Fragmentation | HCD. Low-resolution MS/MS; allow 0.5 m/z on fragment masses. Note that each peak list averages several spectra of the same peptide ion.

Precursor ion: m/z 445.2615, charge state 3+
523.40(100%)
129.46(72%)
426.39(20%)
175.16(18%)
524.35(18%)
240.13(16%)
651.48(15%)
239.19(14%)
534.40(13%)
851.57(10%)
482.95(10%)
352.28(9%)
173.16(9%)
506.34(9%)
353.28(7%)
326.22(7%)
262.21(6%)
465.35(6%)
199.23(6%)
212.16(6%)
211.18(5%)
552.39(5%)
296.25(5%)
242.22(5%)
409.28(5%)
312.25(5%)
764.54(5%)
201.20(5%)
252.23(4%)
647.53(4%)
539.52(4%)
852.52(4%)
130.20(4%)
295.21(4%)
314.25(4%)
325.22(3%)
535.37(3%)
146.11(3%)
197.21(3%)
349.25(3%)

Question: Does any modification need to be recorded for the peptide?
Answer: No, none to report.

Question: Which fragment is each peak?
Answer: 175.16: y1+, 312.25: y2+, 523.40: y4+, 262.21: y4++, 651.48: y5+, 326.22: y5++, 764.54: y6+, 851.57: y7+, 482.95: y8++, 539.52: y9++, 129.46: b2++, 295.21: y2-NH3+, 409.28: y3-NH3+, 506.34: y4-NH3+, 239.19: b2-H2O+, 240.13: b2-NH3+, 352.28: b3-H2O+, 465.35: b4-H2O+, 552.39: b5-H2O+, 426.39: y3+ or y7++, 524.35: y4+ iso1, 852.52: y7+ iso1

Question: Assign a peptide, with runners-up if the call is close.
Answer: QQLLSLKPNHR (near certain)

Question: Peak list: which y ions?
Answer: y1, y2, y4, y5, y6, y7, y8 and y9.

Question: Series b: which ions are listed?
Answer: b2.

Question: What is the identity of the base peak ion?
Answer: That peak, m/z 523.40, is y4+: the last 4 residues (PNHR), charge 1+.